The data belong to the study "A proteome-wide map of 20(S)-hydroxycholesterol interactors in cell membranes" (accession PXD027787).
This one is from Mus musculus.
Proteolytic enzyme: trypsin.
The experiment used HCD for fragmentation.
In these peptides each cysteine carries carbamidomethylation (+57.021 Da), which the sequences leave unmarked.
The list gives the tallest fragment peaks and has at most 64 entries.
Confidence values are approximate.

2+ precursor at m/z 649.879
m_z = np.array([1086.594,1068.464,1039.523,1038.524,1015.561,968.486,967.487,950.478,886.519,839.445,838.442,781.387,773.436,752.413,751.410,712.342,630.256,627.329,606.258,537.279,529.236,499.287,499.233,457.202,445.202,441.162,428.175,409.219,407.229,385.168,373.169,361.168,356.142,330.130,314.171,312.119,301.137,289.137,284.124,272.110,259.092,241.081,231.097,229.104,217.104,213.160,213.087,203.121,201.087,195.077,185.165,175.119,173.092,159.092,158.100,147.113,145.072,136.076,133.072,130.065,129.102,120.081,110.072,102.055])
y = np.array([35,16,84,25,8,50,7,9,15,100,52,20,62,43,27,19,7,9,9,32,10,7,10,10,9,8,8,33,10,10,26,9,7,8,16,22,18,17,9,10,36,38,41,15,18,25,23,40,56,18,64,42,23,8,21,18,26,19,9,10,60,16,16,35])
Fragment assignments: y1 +K 147.113, y6 773.436, y7 +L 886.519, y8 +E 1015.561, y9 +A 1086.594, b2 +VL 213.160, y1-18 129.102, a2 185.165, E immonium 102.055
Possible peptides:
* VLAELPQCLKK [firm]
PTMs: only the fixed ones
Elemental formula: C58H103N15O16S
Matched intensity: 21%
Precursor neutral mass: 1297.743 Da